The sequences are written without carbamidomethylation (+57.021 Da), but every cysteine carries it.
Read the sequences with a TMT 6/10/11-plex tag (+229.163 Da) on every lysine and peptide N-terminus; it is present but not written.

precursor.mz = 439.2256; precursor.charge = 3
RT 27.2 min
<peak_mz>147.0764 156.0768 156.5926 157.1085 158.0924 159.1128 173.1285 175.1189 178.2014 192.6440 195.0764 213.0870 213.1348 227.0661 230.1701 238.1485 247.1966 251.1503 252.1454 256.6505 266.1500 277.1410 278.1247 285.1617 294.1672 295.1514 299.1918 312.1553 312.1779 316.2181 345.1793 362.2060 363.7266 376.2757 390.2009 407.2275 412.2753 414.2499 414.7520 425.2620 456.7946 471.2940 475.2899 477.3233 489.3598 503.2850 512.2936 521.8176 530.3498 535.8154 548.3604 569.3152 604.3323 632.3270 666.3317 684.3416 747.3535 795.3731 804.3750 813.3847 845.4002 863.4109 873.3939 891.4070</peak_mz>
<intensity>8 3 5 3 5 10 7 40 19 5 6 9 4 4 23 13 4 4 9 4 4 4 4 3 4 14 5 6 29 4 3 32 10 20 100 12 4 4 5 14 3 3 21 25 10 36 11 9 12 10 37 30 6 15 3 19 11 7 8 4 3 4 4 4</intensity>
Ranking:
1) CIEDGSIHR, 99%
Theoretical neutral mass: 1314.6553 Da
Error: -0.3 ppm
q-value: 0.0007
Protein match: Succinate dehydrogenase [ubiquinone] flavoprotein subunit, mitochondrial (Sdha, Q8K2B3)
Residues: 238-246
Protein's organism: Mus musculus
Neutral mass: 1314.655 Da
Termini: one end was not made by the enzyme
Order taken from the database: none
Assigned peaks:
175.1189  y1
312.1779  y2
156.5926  y2 2+
425.2620  y3
213.1348  y3 2+
512.2936  y4
256.6505  y4 2+
569.3152  y5
285.1617  y5 2+
684.3416  y6
813.3847  y7
390.2009  b1
503.2850  b2
632.3270  b3
747.3535  b4
804.3750  b5
891.4070  b6
157.1085  y1-H2O
158.0924  y1-NH3
294.1672  y2-H2O
295.1514  y2-NH3
666.3317  y6-H2O
795.3731  y7-H2O
873.3939  b6-H2O
362.2060  a1
475.2899  a2
604.3323  a3
863.4109  a6
251.1503  internal IH
230.1701  cleaved tag

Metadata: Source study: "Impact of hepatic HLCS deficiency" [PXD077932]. Species sampled: Mus musculus. Sample conditions: run type: fraction series; material: liver; genotype: Hlcs floxed; time: 24 h fasted; tmt mix: eGFP-injected control and iCre-injected Hlcs liver knockout; fraction: 8. The enzyme used for digestion was trypsin. Mass spectrometer Orbitrap Fusion Lumos, fragmentation HCD.